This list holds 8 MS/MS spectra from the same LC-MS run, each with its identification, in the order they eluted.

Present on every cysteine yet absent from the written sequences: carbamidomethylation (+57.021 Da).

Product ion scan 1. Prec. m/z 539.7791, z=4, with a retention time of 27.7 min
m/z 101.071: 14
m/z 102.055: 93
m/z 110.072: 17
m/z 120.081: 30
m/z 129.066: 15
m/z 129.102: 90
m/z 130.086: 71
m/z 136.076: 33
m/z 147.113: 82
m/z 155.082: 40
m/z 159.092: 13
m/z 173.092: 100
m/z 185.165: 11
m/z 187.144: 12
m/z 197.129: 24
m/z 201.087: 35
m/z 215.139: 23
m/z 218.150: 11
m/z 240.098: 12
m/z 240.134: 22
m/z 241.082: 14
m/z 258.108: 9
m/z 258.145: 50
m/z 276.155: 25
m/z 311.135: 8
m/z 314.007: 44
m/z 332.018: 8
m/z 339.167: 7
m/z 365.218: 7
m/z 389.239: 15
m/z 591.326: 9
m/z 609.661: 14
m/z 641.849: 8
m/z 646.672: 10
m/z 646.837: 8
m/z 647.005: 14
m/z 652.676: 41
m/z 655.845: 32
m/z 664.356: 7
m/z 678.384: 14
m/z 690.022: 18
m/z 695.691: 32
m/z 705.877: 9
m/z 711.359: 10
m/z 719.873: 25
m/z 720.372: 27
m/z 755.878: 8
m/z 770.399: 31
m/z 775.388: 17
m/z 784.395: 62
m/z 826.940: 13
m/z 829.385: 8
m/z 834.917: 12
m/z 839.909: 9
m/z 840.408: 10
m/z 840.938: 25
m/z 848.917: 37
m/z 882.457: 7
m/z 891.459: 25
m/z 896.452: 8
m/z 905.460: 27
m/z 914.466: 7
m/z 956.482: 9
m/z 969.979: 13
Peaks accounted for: 147.113: y1 +K; 276.155: y2 +E; 389.239: y3 +L; 775.388: y6 +EQE; 609.661: y15+++; 652.676: y16+++ +E; 695.691: y17+++ +E; 201.087: b2 +AE; 784.395: b7; 655.845: b11++; 755.878: b13++ +AE; 129.102: y1-H2O; 130.086: y1-NH3; 258.145: y2-H2O; 646.837: b11-H2O++; 173.092: a2; 240.098: EQ-H2O internal; 258.108: EQ internal; 101.071: immonium Q; 102.055: immonium E
Possible sequences:
* AEEQAVRQRELAEQELEK, very high, 99%
Explained intensity: 53% | Cleavages seen: 10 of 17 | Organism: Mus musculus

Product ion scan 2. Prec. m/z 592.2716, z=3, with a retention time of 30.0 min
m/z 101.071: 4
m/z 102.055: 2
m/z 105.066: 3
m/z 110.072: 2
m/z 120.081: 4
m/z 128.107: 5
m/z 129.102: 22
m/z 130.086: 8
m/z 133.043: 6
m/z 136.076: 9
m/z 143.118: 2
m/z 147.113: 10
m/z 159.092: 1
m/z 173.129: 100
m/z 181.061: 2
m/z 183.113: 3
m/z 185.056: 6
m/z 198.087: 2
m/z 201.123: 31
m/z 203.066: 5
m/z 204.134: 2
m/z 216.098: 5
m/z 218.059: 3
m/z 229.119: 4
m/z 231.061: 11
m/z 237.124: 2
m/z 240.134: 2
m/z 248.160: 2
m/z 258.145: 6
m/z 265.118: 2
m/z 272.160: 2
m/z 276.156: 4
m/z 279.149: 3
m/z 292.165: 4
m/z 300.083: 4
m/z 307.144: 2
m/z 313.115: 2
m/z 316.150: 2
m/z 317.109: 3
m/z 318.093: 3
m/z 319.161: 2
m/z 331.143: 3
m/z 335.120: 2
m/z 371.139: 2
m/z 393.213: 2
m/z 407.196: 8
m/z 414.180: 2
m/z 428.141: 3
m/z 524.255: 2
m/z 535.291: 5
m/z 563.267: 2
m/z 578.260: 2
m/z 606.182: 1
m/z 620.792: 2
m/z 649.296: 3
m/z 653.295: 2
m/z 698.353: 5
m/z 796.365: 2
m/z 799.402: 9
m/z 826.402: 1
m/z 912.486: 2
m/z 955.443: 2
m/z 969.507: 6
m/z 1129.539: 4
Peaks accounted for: 147.113: y1 +K; 276.156: y2 +E; 407.196: y3 +M; 535.291: y4 +K; 698.353: y5 +Y; 799.402: y6 +T; 912.486: y7 +I; 969.507: y8 +G; 1129.539: y9 +C; 201.123: b2 +SL; 316.150: b3 +D; 129.102: y1-H2O; 130.086: y1-NH3; 258.145: y2-H2O; 620.792: y10-NH3++; 183.113: b2-H2O; 173.129: a2; 185.056: DS-H2O internal; 198.087: SQ-H2O internal; 203.066: DS internal; 216.098: SQ internal; 218.059: CG internal; 229.119: LD internal; 231.061: DD internal; 237.124: TY-CO internal; 265.118: TY internal; 272.160: GIT internal; 292.165: YK internal; 300.083: DDS-H2O internal; 318.093: DDS internal; 331.143: CGI internal; 393.213: TYK internal; 524.255: TYKM internal; 101.071: immonium Q; 102.055: immonium E; 133.043: immonium C(cam); 136.076: immonium Y
Possible sequences:
* SLDDSQCGITYKMEK, very high, 99%
Explained intensity: 84% | Cleavages seen: 11 of 14 | Organism: Mus musculus

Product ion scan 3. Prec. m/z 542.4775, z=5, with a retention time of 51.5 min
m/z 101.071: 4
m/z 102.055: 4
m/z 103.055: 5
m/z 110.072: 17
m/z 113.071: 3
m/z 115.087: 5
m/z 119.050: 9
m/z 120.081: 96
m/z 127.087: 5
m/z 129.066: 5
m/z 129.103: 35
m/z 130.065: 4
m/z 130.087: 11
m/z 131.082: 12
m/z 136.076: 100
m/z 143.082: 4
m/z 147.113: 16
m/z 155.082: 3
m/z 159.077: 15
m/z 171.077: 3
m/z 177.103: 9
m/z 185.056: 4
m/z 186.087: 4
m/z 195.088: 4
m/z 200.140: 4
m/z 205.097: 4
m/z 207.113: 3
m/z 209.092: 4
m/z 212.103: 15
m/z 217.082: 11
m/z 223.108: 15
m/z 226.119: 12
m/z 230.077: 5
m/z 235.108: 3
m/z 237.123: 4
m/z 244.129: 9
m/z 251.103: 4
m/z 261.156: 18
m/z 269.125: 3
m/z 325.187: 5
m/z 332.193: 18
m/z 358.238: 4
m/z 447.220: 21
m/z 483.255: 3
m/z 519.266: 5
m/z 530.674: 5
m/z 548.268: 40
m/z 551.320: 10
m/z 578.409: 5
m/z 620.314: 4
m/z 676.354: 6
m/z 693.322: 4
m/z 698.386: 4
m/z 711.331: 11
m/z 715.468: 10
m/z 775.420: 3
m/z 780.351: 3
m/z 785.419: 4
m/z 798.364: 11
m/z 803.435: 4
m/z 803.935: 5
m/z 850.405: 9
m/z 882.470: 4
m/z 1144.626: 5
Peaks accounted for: 147.113: y1 +K; 261.156: y2 +N; 131.082: y2++; 332.193: y3 +A; 447.220: y4 +D; 548.268: y5 +T; 711.331: y6 +Y; 798.364: y7 +S; 159.077: b2 +TG; 483.255: b5 +PNL; 620.314: b6 +H; 882.470: b18++; 129.103: y1-H2O; 130.087: y1-NH3; 244.129: y2-NH3; 693.322: y6-H2O; 780.351: y7-H2O; 115.087: AA-CO internal; 127.087: GP-CO internal; 129.066: AG internal; 143.082: AA internal; 155.082: GP internal; 177.103: FG-CO internal; 186.087: GQ internal; 195.088: HG internal; 205.097: FG internal; 207.113: FS-CO internal; 212.103: PN internal; 217.082: TD internal; 223.108: SY-CO internal; 235.108: FS internal; 251.103: SY internal; 269.125: GPN internal; 325.187: PNL internal; 519.266: PNLHG internal; 101.071: immonium Q; 110.072: immonium H; 120.081: immonium F; 136.076: immonium Y
Possible sequences:
* TGPNLHGLFGRKTGQAAGFSYTDANK, high, 90%
Explained intensity: 80% | Cleavages seen: 11 of 25 | Organism: Mus musculus

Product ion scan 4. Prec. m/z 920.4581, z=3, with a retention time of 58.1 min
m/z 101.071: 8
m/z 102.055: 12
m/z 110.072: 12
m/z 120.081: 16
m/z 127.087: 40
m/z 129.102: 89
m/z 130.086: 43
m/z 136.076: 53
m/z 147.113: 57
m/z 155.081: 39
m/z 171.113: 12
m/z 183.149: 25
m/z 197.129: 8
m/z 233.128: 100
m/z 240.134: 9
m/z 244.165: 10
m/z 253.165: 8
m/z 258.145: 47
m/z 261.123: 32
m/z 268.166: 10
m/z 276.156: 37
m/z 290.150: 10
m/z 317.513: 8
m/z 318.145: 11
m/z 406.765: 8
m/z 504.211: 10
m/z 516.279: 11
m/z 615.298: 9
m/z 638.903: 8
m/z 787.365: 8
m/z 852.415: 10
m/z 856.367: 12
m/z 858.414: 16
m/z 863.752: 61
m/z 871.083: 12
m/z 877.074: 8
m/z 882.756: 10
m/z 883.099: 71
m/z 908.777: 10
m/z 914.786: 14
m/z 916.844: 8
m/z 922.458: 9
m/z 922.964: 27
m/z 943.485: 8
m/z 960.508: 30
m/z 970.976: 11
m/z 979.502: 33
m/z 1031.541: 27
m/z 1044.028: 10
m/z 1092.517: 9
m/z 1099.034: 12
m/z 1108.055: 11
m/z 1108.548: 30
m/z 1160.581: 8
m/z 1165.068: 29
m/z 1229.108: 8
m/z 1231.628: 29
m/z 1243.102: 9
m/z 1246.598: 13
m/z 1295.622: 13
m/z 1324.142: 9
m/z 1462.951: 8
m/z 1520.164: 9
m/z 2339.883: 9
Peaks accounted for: 147.113: y1 +K; 276.156: y2 +E; 960.508: y8; 1031.541: y9 +A; 516.279: y9++; 1160.581: y10 +E; 1231.628: y11 +A; 922.458: y16++; 1108.055: y19++ +EEL; 1165.068: y20++ +N; 1246.598: y21++ +Y; 863.752: y22+++ +P; 171.113: b2 +LG; 268.166: b3 +P; 129.102: y1-H2O; 130.086: y1-NH3; 258.145: y2-H2O; 943.485: y8-NH3; 1099.034: y19-H2O++; 914.786: prec-NH3+++; 318.145: GPY internal; 504.211: PYNE internal; 101.071: immonium Q; 102.055: immonium E; 136.076: immonium Y
Possible sequences:
* LGPYNEELRAQQEAEAAQRLSEEK, high, 90%
Explained intensity: 48% | Cleavages seen: 11 of 23 | Organism: Mus musculus

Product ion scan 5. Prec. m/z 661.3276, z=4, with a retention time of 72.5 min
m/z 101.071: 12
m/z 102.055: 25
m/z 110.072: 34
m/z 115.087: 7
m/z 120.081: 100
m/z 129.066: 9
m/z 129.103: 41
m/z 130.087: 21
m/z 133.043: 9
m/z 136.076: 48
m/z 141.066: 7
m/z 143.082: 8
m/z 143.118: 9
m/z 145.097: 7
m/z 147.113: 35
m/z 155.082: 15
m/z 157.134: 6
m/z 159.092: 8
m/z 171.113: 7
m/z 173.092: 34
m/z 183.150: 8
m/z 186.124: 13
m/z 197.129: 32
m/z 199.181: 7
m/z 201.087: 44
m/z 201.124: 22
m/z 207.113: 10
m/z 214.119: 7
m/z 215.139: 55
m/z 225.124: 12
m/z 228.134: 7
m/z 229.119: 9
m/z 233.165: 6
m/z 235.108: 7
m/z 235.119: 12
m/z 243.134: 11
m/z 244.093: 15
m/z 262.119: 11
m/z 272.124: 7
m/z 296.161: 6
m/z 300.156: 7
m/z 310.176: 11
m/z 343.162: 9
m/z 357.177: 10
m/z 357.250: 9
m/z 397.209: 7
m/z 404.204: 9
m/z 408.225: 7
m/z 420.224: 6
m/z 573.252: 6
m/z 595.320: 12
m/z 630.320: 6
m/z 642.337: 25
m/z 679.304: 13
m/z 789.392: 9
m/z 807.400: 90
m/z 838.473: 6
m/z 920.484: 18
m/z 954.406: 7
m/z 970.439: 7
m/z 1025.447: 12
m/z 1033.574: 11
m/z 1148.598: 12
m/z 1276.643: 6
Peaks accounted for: 147.113: y1 +K; 310.176: y2 +Y; 595.320: y4 +RE; 807.400: y6 +PD; 404.204: y6++; 920.484: y7 +L; 1033.574: y8 +L; 1148.598: y9 +D; 1276.643: y10 +Q; 243.134: b2 +EL; 129.103: y1-H2O; 130.087: y1-NH3; 789.392: y6-H2O; 630.320: y10-NH3++; 225.124: b2-H2O; 296.161: b3-H2O; 397.209: b4-H2O; 357.177: b6-H2O++; 102.055: a1; 215.139: a2; 145.097: AT-CO internal; 155.082: AT-H2O internal; 173.092: AT internal; 186.124: NV-CO internal; 201.124: DL-CO internal; 207.113: SF-CO internal; 214.119: NV internal; 228.134: VQ internal; 229.119: DL internal; 235.108: SF internal; 244.093: QD internal; 262.119: FN internal; 343.162: VQD internal; 101.071: immonium Q; 120.081: immonium F; 133.043: immonium C(cam); 136.076: immonium Y
Possible sequences:
* ELATCRSTSFNVQDLLPDREYK, high, 90%
Explained intensity: 70% | Cleavages seen: 9 of 21 | Organism: Mus musculus

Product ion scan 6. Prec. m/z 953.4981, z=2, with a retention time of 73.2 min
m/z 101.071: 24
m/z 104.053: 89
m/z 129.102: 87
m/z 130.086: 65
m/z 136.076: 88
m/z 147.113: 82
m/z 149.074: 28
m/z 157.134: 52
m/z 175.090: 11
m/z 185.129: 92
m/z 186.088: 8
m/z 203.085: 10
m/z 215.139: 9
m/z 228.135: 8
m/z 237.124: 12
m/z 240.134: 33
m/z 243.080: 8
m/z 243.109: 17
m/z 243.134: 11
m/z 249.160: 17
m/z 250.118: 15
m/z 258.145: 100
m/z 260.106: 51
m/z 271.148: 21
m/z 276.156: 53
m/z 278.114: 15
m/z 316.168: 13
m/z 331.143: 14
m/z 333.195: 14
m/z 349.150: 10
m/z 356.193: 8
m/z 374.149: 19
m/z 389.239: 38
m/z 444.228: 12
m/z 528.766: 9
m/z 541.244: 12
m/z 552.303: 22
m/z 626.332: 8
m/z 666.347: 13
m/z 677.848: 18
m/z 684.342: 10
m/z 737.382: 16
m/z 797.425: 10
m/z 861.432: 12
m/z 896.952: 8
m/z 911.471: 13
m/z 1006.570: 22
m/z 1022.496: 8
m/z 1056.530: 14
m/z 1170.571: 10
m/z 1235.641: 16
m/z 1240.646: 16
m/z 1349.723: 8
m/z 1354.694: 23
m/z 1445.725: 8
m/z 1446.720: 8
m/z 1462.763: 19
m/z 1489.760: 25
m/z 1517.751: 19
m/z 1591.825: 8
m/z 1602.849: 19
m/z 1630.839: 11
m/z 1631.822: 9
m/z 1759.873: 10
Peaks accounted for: 147.113: y1 +K; 276.156: y2 +E; 389.239: y3 +L; 552.303: y4 +Y; 666.347: y5 +N; 737.382: y6 +A; 1006.570: y8 +RL; 1235.641: y10 +ND; 1462.763: y12 +NL; 861.432: y14++ +MQ; 896.952: y15++ +A; 185.129: b2 +LA; 316.168: b3 +M; 444.228: b4 +Q; 1056.530: b9; 528.766: b9++; 1240.646: b11 +LA; 1354.694: b12 +N; 677.848: b12++; 1517.751: b13 +Y; 1630.839: b14 +L; 1759.873: b15 +E; 129.102: y1-H2O; 130.086: y1-NH3; 258.145: y2-H2O; 541.244: b5-NH3; 157.134: a2; 1489.760: a13; 1602.849: a14; 175.090: AM-CO internal; 186.088: AN internal; 203.085: AM internal; 215.139: LE-CO internal; 228.135: NL internal; 243.109: QN internal; 243.134: LE internal; 250.118: NY-CO internal; 260.106: MQ internal; 278.114: NY internal; 331.143: AMQ internal; 349.150: ANY internal; 356.193: QNL internal; 374.149: MQN internal; 101.071: immonium Q; 104.053: immonium M; 136.076: immonium Y
Possible sequences:
* LAMQNLNDRLANYLEK, very high, 99%
Explained intensity: 85% | Cleavages seen: 13 of 15 | Organism: Mus musculus

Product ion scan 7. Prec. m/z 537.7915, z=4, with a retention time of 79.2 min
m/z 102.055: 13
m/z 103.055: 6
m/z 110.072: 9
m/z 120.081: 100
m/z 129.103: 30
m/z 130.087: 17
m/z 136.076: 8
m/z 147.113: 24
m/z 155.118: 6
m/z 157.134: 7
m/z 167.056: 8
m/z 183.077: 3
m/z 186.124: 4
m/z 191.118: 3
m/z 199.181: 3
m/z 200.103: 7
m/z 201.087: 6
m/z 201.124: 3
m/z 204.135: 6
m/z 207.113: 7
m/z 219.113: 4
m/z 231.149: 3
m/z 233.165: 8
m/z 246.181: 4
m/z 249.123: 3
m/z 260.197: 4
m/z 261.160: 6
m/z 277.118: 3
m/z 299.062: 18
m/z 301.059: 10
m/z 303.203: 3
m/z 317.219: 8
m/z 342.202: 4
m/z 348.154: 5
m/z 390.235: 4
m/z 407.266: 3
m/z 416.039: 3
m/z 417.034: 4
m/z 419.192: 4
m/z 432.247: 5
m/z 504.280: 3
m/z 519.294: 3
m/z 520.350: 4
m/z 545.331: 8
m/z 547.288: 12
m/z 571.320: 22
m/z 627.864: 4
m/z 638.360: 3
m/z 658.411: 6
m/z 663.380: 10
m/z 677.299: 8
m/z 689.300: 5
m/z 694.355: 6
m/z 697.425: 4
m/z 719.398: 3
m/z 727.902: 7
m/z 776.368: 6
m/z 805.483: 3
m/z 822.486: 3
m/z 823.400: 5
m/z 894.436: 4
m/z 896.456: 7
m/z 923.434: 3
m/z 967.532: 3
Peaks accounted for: 147.113: y1 +K; 246.181: y2 +V; 303.203: y3 +G; 390.235: y4 +S; 504.280: y5 +N; 571.320: y11++; 627.864: y12++ +I; 663.380: y13++ +A; 727.902: y14++ +E; 547.288: b5; 694.355: b6 +F; 823.400: b7 +E; 894.436: b8 +A; 129.103: y1-H2O; 130.087: y1-NH3; 519.294: a5; 183.077: AE-H2O internal; 191.118: FA-CO internal; 201.087: AE internal; 219.113: FA internal; 249.123: FE-CO internal; 277.118: FE internal; 348.154: FAE internal; 419.192: FAEA internal; 638.360: PRALAE internal; 102.055: immonium E; 120.081: immonium F
Possible sequences:
* KFAEAFEAIPRALAENSGVK, very high, 99%
Explained intensity: 60% | Cleavages seen: 10 of 19

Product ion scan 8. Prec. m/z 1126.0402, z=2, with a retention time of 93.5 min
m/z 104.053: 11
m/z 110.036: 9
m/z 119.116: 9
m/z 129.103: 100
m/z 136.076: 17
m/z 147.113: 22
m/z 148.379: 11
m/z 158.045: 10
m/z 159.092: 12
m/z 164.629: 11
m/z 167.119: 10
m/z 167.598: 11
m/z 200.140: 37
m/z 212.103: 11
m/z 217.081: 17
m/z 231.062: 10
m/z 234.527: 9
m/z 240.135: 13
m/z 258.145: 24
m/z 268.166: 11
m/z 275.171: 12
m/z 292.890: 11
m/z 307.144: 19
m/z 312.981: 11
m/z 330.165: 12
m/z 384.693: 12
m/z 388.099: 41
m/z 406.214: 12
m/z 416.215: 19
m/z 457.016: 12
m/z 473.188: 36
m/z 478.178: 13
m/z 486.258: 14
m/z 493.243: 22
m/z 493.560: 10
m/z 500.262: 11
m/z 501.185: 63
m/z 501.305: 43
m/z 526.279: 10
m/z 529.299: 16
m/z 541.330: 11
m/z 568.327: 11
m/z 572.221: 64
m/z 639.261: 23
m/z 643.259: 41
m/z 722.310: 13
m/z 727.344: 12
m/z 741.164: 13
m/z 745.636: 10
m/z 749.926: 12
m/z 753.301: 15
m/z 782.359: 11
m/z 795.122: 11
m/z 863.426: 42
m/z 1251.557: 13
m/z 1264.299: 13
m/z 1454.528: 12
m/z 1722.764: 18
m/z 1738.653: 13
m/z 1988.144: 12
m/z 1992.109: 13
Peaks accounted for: 147.113: y1 +K; 275.171: y2 +Q; 406.214: y3 +M; 493.243: y4 +S; 863.426: y8; 1251.557: y12; 1722.764: y16; 200.140: b2 +AK; 416.215: b4 +TD; 529.299: b5 +L; 129.103: y1-H2O; 258.145: y2-NH3; 501.305: a5; 330.165: TDL internal; 104.053: immonium M; 159.092: immonium W
Possible sequences:
* AKTDLPTWSAAMDAGLESMQK, high, 90%
Explained intensity: 36% | Cleavages seen: 9 of 20 | Organism: Mus musculus

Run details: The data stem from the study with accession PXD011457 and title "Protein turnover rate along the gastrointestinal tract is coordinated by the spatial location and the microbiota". The sample analysed here came from Mus musculus. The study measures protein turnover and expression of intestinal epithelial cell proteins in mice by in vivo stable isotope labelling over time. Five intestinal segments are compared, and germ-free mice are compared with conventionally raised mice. The sample: fraction: SAX fraction pH 3. Protein digestion was performed with trypsin. Fragmentation used: HCD.